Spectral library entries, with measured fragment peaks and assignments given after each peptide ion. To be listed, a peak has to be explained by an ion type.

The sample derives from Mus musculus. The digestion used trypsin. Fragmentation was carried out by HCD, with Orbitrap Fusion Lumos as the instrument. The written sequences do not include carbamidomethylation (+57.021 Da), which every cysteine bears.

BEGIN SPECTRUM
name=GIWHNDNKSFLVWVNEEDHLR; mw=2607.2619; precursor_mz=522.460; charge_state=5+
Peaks
| 159.092 | 964 | = immonium W,
| 175.119 | 132 | = y1,
| 207.113 | 97 | = internal SF-28,
| 213.137 | 83 | = y3^2,
| 214.118 | 71 | = internal VN,
| 235.107 | 110 | = internal SF,
| 244.093 | 74 | = internal NE,
| 258.161 | 400 | = internal VW-28,
| 286.155 | 175 | = internal VW,
| 288.202 | 122 | = y2,
| 324.147 | 104 | = internal WH,
| 390.686 | 136 | = y6-18^2,
| 399.692 | 67 | = y6^2,
| 425.261 | 340 | = y3,
| 448.199 | 182 | = y7-17^2,
| 456.712 | 553 | = y7^2,
| 494.251 | 73 | = b4,
| 497.735 | 101 | = y8-17^2,
| 506.245 | 492 | = y8^2,
| 517.743 | 86 | = b9-18^2,
| 526.750 | 66 | = b9^2,
| 540.289 | 271 | = y4,
| 590.773 | 342 | = y9-17^2,
| 591.274 | 342 | = b5-17,
| 599.285 | 455 | = y9^2,
| 647.817 | 97 | = b11-18^2,
| 648.313 | 193 | = b11-17^2,
| 656.825 | 379 | = b11^2,
| 669.330 | 453 | = y5,
| 697.359 | 73 | = b12-18^2,
| 706.356 | 176 | = b12^2,
| 706.861 | 199 | = b12^2 iso1,
| 723.322 | 118 | = b6,
| 780.367 | 67 | = y6-18,
| 798.374 | 393 | = y6,
| 837.364 | 206 | = b7,
| 895.391 | 136 | = y7-17,
| 912.419 | 1000 | = y7,
| 965.460 | 160 | = b8,
| 1011.486 | 262 | = y8
END SPECTRUM
Conf.: almost certain

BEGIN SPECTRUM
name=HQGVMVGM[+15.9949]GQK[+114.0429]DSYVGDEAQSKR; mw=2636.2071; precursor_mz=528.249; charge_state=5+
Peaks
| 173.056 | 47 | = internal GD,
| 175.118 | 96 | = y1,
| 205.064 | 51 | = internal GM[+15.9949],
| 266.124 | 147 | = b2,
| 285.156 | 46 | = internal QGV,
| 295.173 | 85 | = y5^2,
| 302.097 | 51 | = internal GDE,
| 323.146 | 113 | = b3,
| 350.689 | 114 | = y6-18^2,
| 355.174 | 64 | = b7^2,
| 359.696 | 144 | = y6^2,
| 390.244 | 130 | = y3,
| 394.218 | 94 | = a4,
| 417.206 | 120 | = y7^2,
| 422.213 | 730 | = b4,
| 445.720 | 985 | = y8^2,
| 495.252 | 566 | = y9^2,
| 518.307 | 139 | = y4,
| 553.254 | 1000 | = b5,
| 576.785 | 163 | = y10^2,
| 589.340 | 210 | = y5,
| 594.617 | 75 | = y15^3,
| 608.267 | 52 | = internal K[+114.0429]DSY,
| 620.300 | 105 | = y11^2,
| 643.628 | 92 | = y16^3,
| 652.325 | 262 | = b6,
| 662.641 | 234 | = y17^3,
| 677.812 | 123 | = y12^2,
| 695.660 | 118 | = y18^3,
| 709.341 | 245 | = b7,
| 718.383 | 148 | = y6,
| 816.351 | 56 | = b14-17^2,
| 833.405 | 134 | = y7,
| 856.381 | 85 | = b8,
| 890.428 | 691 | = y8,
| 989.495 | 158 | = y9
END SPECTRUM
Conf.: almost certain

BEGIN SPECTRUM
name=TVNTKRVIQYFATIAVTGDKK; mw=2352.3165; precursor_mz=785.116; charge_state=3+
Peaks
| 173.129 | 1000 | = a2,
| 201.123 | 295 | = b2,
| 274.103 | 101 | = internal TGD,
| 275.208 | 361 | = y2,
| 402.198 | 86 | = internal TGDK,
| 447.258 | 149 | = y4,
| 548.308 | 388 | = y5,
| 593.844 | 54 | = b10-17^2,
| 602.347 | 113 | = b10^2,
| 647.376 | 379 | = y6,
| 675.882 | 69 | = b11^2,
| 700.407 | 112 | = b6,
| 711.397 | 97 | = b12^2,
| 711.900 | 133 | = b12^2 iso1,
| 718.414 | 930 | = y7,
| 752.916 | 233 | = b13-18^2,
| 761.926 | 136 | = b13^2,
| 779.107 | 94 | = precursor-18^3,
| 779.442 | 214 | = precursor-17^3,
| 799.480 | 89 | = b7,
| 818.464 | 59 | = b14^2,
| 831.493 | 452 | = y8,
| 912.561 | 212 | = b8,
| 932.540 | 608 | = y9,
| 985.562 | 111 | = y10-18,
| 1003.584 | 988 | = y10,
| 1040.614 | 243 | = b9,
| 1068.597 | 159 | = y19-17^2,
| 1077.101 | 554 | = y19^2,
| 1150.647 | 546 | = y11,
| 1175.695 | 86 | = a10,
| 1203.688 | 147 | = b10,
| 1313.705 | 195 | = y12
END SPECTRUM
Conf.: almost certain